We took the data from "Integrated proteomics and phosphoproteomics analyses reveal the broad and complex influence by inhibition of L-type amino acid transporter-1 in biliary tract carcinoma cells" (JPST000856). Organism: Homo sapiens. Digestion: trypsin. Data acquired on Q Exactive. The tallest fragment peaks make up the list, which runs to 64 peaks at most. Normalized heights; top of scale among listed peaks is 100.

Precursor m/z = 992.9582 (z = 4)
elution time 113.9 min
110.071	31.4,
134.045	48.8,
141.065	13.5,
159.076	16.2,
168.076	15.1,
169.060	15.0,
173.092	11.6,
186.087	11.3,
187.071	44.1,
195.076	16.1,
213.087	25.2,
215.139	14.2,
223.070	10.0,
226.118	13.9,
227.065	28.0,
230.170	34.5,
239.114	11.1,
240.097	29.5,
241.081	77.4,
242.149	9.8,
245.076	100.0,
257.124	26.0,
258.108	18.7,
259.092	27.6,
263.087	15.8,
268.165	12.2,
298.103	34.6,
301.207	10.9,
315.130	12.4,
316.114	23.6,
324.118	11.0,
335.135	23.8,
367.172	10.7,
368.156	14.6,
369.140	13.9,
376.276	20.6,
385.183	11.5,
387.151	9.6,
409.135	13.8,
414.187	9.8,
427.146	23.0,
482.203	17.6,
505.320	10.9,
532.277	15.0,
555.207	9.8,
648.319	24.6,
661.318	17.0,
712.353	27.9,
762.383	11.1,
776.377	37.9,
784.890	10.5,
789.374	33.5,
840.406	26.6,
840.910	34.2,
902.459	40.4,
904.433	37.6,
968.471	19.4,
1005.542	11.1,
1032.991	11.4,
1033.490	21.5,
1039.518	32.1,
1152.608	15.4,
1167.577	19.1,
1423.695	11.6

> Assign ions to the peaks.
- 110.071: imm. H
- 134.045: y1
- 230.170: cleaved tag
- 245.076: y2-H2O
- 263.087: y2
- 298.103: int(GEE-H2O)
- 301.207: b1
- 315.130: int(QGE)
- 316.114: int(GEE)
- 369.140: int(QEE-H2O)
- 385.183: int(QQQ)
- 387.151: int(QEE)
- 532.277: b3
- 648.319: b9++
- 661.318: b4
- 712.353: b10++
- 776.377: b11++
- 789.374: b5
- 840.406: b12++
- 840.910: b12++ isotope
- 902.459: b6
- 904.433: b13++
- 968.471: b14++
- 1032.991: b15++
- 1033.490: b15++ isotope
- 1039.518: b7
- 1167.577: b8
- 1423.695: b10

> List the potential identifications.
1. (tmt)-AAC(cam)EQLHQQQQQQQEETAAATLLLQGEEEGEED (almost certain, 99%)